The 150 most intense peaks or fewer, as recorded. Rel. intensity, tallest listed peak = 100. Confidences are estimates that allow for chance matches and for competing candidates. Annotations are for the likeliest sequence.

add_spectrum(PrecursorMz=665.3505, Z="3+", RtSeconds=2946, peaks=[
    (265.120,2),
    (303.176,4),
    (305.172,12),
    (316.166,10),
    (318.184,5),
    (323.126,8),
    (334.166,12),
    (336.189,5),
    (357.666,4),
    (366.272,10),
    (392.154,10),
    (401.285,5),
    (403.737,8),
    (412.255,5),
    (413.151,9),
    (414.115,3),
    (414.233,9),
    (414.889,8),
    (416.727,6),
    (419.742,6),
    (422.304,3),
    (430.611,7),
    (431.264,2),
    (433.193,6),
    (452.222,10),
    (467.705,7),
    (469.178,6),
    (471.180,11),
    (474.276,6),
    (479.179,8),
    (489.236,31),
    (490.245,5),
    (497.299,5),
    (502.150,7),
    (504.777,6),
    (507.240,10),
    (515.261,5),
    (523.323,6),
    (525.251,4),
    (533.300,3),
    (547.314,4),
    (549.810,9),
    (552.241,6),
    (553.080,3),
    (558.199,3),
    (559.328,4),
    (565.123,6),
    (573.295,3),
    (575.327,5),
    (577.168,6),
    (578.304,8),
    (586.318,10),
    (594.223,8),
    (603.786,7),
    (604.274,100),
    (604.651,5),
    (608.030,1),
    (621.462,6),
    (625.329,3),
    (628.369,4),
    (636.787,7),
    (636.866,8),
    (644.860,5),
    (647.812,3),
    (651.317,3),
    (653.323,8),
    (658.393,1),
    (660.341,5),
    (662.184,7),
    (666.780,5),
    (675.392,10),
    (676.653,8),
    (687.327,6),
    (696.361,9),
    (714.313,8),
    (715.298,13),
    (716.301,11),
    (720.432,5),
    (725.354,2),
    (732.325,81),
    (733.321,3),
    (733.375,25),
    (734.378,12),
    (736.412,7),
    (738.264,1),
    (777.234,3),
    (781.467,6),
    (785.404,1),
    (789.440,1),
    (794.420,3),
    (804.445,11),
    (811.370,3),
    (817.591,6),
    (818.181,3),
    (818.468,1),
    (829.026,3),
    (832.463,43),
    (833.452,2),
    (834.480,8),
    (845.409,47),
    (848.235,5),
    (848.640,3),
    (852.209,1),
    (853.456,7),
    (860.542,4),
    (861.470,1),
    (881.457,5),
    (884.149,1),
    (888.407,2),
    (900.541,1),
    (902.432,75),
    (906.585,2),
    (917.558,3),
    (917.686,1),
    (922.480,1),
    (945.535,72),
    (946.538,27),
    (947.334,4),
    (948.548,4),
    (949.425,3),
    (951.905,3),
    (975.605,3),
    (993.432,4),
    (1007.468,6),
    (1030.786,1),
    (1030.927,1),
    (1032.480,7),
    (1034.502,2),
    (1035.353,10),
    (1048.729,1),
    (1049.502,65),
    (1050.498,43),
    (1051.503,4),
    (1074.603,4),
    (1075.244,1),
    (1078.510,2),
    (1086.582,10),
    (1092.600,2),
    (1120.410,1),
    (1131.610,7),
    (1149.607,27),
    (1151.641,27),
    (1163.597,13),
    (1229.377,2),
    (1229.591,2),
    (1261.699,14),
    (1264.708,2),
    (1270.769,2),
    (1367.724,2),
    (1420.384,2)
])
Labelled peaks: 604.274 -> y5, 732.325 -> y6, 902.432 -> y8, 945.535 -> b9, 1049.502 -> y9, 845.409 -> y7, 1050.498 -> y9 isotope, 832.463 -> b8, 489.236 -> y4, 946.538 -> b9 isotope, 1149.607 -> b11, 733.375 -> b7, 715.298 -> y6-NH3, 734.378 -> b7 isotope, 716.301 -> y6-NH3 isotope, 586.318 -> b6, 696.361 -> y12-NH3++, 414.233 -> b4, 714.313 -> y6-H2O, 1032.480 -> y9-NH3, 1131.610 -> b11-H2O, 416.727 -> b8++, 575.327 -> b11++, 525.251 -> y9++, 357.666 -> y6-H2O++, 1074.603 -> b10-H2O, 1051.503 -> y9 2nd isotope, 303.176 -> y2, 431.264 -> int(AFVI), 1092.600 -> b10
Rank 1: KVEGTAFVIFGIQDGEQR (confident)
Chemical formula: C89H140N24O28 | Calculated monoisotopic mass: 1993.0269 Da | Precursor error: +1.4 ppm | Bond coverage: 11 of 17 | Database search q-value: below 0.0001 | Protein match: Complement C3 (C3, P01024) | Protein's organism: Homo sapiens | Order taken from the database: K1-G4, T5-A6, G15-E16, Q17-R18

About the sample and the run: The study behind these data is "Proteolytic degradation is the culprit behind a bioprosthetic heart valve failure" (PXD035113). The sample derives from Homo sapiens. The peptides come from proteins digested with trypsin. Data acquired on maXis.